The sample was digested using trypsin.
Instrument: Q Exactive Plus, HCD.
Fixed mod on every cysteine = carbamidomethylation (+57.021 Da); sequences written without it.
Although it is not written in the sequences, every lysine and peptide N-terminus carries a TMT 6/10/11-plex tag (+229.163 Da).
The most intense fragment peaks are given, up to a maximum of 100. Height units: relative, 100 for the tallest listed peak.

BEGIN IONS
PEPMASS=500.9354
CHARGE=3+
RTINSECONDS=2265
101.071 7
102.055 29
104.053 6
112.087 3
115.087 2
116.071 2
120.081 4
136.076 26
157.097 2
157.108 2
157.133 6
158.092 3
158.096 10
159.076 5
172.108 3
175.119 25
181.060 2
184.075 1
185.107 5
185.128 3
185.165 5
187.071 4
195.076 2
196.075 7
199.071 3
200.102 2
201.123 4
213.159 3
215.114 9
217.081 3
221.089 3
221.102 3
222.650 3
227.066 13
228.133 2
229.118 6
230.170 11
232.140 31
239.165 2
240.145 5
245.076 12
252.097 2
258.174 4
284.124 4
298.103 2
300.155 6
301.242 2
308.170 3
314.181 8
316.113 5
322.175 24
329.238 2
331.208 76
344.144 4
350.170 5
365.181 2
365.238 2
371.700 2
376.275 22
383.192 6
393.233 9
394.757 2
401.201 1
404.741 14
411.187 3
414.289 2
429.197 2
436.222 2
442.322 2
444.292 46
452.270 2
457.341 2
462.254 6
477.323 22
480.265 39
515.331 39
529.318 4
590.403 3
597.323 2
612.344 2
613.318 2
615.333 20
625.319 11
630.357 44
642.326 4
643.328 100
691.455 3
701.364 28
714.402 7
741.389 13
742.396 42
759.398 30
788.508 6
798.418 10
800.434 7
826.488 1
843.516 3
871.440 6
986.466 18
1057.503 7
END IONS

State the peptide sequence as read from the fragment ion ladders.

The precursor's neutral mass is 1499.784 Da, given m/z 500.9354 and charge 3+.

Reading the y ions from the C-terminus, with water plus a proton (19.018) as the start:
y1 175.119: +156.101 = R
y2 232.140: +57.021 = G
y3 331.208: +99.068 = V
y4 444.292: +113.084 = L/I
y5 515.331: +71.039 = A
y6 630.357: +115.026 = D
y7 759.398: +129.041 = E
Subtracting the last y ion from MH+: 741.39 = an unresolved gap

The b series is read from the N-terminus and starts from a proton (1.007):
b1 393.233: +392.226 = Y with the terminal +229.16
b2 480.265: +87.032 = S
b3 643.328: +163.063 = Y
b4 742.396: +99.068 = V
b5 871.440: +129.044 = E
b6 986.466: +115.026 = D
b7 1057.503: +71.037 = A

The matched sequence, YSYVEDAIVGR, has a theoretical mass of 1499.782 Da. Telling L from I takes more than these masses.

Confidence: very strong
Ion assignments: {"102.055": "immonium E", "112.087": "immonium R-NH3", "136.076": "immonium Y", "157.097": "internal VG", "157.108": "y1-H2O", "157.133": "internal AI-CO", "158.092": "y1-NH3", "159.076": "internal DA-CO", "175.119": "y1", "185.128": "internal AI", "185.165": "internal IV-CO", "187.071": "internal DA", "201.123": "internal VE-CO", "213.159": "internal IV", "215.114": "y2-NH3", "217.081": "internal ED-CO", "222.650": "y4++", "227.066": "internal ED-H2O", "229.118": "internal VE", "230.170": "tag ion", "232.140": "y2", "245.076": "internal ED", "298.103": "internal EDA-H2O", "300.155": "internal DAI", "314.181": "y3-NH3", "316.113": "internal EDA", "331.208": "y3", "344.144": "internal VED", "350.170": "internal SYV", "365.238": "a1", "393.233": "b1", "429.197": "internal EDAI", "444.292": "y4", "452.270": "a2", "462.254": "b2-H2O", "480.265": "b2", "515.331": "y5", "612.344": "y6-H2O", "615.333": "a3", "625.319": "b3-H2O", "630.357": "y6", "643.328": "b3", "714.402": "a4", "741.389": "y7-H2O", "742.396": "b4", "759.398": "y7", "871.440": "b5", "986.466": "b6", "1057.503": "b7"}